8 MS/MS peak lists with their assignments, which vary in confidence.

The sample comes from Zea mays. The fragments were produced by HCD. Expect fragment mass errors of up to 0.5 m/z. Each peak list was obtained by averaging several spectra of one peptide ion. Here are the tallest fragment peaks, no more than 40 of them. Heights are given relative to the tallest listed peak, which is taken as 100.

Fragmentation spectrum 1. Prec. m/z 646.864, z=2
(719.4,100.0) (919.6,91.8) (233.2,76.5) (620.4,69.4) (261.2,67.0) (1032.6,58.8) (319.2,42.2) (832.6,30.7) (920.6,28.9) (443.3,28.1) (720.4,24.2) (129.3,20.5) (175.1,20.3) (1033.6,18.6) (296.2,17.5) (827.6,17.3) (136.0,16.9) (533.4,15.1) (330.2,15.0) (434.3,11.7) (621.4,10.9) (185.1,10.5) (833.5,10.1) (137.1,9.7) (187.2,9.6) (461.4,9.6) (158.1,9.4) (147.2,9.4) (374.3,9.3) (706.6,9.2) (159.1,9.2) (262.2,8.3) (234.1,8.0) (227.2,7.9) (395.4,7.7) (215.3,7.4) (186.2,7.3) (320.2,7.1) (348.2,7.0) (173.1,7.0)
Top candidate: LFLSIVSVDSGR
ID confidence: very strong
Mods: none; Chemical formula: C58H97N15O18; Share of listed intensity explained: 78%; Cleavages seen: 9 of 11; Stretches of unproven order: L1-F2, S10-G11
Peak identities:
y1-NH3+: 158.1
y1+: 175.1
y2-NH3+: 215.3
a2+: 233.2
b2+: 261.2
y3+: 319.2
b3+: 374.3
y4+: 434.3
b4-H2O+: 443.3
b4+: 461.4
y5+: 533.4
y6+: 620.4
y6+ iso1: 621.4
y7+: 719.4
y7+ iso1: 720.4
y8+: 832.6
y8+ iso1: 833.5
y9+: 919.6
y9+ iso1: 920.6
y10+: 1032.6
y10+ iso1: 1033.6

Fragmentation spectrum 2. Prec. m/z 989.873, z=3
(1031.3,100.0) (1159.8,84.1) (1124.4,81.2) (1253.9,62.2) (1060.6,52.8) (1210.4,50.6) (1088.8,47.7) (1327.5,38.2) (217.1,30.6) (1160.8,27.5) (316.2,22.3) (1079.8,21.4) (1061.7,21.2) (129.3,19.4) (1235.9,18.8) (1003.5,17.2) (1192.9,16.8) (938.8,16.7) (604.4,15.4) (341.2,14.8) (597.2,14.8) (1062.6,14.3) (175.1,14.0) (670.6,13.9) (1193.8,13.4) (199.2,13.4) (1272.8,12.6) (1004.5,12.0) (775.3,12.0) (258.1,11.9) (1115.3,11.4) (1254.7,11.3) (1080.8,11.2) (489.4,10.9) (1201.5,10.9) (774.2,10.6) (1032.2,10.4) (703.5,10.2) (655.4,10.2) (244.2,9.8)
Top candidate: LINLNSPDLVLFVGEALVGNDAVDQLTK
ID confidence: strong
Mods: none; Chemical formula: C133H219N33O43; Share of listed intensity explained: 62%; Cleavages seen: 12 of 27; Stretches of unproven order: L1-N3, L4-S6, P7-V10, V13-A16, N20-A22, Q25-K28
Peak identities:
y1-H2O+: 129.3
a2+: 199.2
b3+: 341.2
y4+: 489.4
b11++: 597.2
y5+: 604.4
b6+: 655.4
b12++: 670.6
y6+: 703.5
y9+: 1003.5
y9+ iso1: 1004.5
b20-H2O++: 1031.3
y10+: 1060.6
b10+: 1079.8
b10+ iso1: 1080.8
b21-H2O++: 1088.8
b22-H2O++: 1124.4
y11+: 1159.8
y11+ iso1: 1160.8
b11+: 1192.9
b11+ iso1: 1193.8
y12+: 1272.8

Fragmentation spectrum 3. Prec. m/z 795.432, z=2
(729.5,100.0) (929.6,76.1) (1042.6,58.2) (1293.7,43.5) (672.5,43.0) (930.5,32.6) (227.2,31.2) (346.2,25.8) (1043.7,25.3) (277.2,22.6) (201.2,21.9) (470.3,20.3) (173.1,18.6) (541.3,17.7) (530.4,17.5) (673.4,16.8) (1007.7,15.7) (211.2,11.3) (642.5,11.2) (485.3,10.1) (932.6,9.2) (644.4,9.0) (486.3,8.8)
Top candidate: LALYSLEAGPEWIK
ID confidence: strong
Mods: none; Chemical formula: C76H116N16O21; Share of listed intensity explained: 59%; Cleavages seen: 4 of 13; Stretches of unproven order: L1-S5, E7-A8, P10-K14
Peak identities:
b5-H2O+: 530.4
b6-NH3+: 644.4
y5+: 672.5
y5+ iso1: 673.4
y6+: 729.5
y8+: 929.6
y8+ iso1: 930.5
y9+: 1042.6
y9+ iso1: 1043.7

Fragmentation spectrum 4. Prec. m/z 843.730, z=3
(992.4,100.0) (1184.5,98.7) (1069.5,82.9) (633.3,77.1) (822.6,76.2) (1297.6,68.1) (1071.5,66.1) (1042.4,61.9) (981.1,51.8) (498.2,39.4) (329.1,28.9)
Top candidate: LEEQAAEDAFQIDGHELTQEQK
ID confidence: weak
Peak identities:
y5+: 633.3
y14++: 822.6
y9+: 1069.5
y10+: 1184.5
y11+: 1297.6

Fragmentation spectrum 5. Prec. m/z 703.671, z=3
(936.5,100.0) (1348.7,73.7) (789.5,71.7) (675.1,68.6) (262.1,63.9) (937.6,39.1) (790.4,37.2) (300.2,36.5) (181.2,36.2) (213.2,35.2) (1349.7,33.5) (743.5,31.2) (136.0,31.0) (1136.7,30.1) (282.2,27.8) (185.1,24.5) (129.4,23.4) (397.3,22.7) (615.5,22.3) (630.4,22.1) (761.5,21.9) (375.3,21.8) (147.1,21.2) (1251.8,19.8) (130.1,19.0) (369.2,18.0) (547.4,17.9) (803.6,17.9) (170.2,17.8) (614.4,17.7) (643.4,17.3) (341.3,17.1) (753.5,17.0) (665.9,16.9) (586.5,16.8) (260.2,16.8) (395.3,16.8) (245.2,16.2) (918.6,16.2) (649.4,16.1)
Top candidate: NM[Oxidation]LEGSIPDSLFSSSMHLK
ID confidence: very strong
Mods: oxidation on M2; Chemical formula: C90H145N23O31S2; Share of listed intensity explained: 69%; Cleavages seen: 12 of 18; Stretches of unproven order: N1-M2, G5-I7, S10-L11, S15-M16
Peak identities:
y1-NH3+: 130.1
y1+: 147.1
b2-NH3+: 245.2
y2+: 260.2
b2+: 262.1
b3+: 375.3
y7++: 395.3
y3+: 397.3
y5+: 615.5
b6-H2O+: 630.4
y18+++ or y12-H2O++: 665.9
y12++: 675.1
b7-H2O+: 743.5
b7+: 761.5
y7+: 789.5
y7+ iso1: 790.4
y15++: 803.6
y8-H2O+: 918.6
y8+: 936.5
y8+ iso1: 937.6
y10+: 1136.7
y11+: 1251.8
y12+: 1348.7
y12+ iso1: 1349.7

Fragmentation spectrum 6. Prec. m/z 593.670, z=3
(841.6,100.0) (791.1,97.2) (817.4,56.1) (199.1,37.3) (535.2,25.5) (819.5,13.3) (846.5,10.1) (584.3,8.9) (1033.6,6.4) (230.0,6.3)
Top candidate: PTAGPLRPIVQC[Carbamidomethyl]QTLK
ID confidence: weak
Peak identities:
b2+: 199.1
y9-H2O++ or y9-NH3++: 535.2
y14++: 791.1
b15++: 817.4
y15++: 841.6

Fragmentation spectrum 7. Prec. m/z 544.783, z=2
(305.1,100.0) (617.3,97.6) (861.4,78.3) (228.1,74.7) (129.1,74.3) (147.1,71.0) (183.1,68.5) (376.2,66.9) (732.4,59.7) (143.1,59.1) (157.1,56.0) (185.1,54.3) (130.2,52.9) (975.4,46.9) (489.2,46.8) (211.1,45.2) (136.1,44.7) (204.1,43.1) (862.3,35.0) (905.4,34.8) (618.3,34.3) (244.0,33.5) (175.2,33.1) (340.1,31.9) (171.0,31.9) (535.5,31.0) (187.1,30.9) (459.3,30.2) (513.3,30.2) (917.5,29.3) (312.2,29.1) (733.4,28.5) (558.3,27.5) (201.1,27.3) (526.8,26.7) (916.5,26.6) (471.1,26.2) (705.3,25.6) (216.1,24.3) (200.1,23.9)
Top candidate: LNEDGALATGK
ID confidence: very strong
Mods: none; Chemical formula: C45H77N13O18; Share of listed intensity explained: 55%; Cleavages seen: 9 of 10; Stretches of unproven order: G5-A6
Peak identities:
y1-H2O+: 129.1
y1+: 147.1
a2+: 200.1
y2+: 204.1
b2-NH3+: 211.1
b2+: 228.1
y3+: 305.1
b3-NH3+: 340.1
y4+: 376.2
y5+: 489.2
prec-H2O++: 535.5
y7+: 617.3
y7+ iso1: 618.3
y8+: 732.4
y8+ iso1: 733.4
y9+: 861.4
y9+ iso1: 862.3
y10+: 975.4

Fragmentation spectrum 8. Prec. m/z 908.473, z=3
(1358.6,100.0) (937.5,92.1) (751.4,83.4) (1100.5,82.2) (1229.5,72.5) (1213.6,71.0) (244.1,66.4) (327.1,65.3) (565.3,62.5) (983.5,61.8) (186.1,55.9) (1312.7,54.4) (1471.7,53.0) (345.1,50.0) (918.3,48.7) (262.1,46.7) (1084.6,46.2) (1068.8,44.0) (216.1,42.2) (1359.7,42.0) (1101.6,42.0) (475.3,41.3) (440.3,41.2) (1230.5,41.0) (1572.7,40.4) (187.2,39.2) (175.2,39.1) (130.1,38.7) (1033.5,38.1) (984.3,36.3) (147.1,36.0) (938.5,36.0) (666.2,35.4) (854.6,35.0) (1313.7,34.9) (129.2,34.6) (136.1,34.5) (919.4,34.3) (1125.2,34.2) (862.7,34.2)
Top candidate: NVNM[Oxidation]IAVIQQGQVVETGTHDELLAK
ID confidence: strong
Mods: oxidation on M4; Chemical formula: C116H195N33O40S; Share of listed intensity explained: 26%; Cleavages seen: 7 of 24; Stretches of unproven order: N1-M4, V7-V14, G17-A24
Peak identities:
y1-H2O+: 129.2
y1+: 147.1
a2+: 186.1
b4+: 475.3
y9+: 983.5
y19++: 1033.5
y20++: 1068.8
y10+: 1084.6
y21++: 1125.2
y11+: 1213.6
y12+ or b12+: 1312.7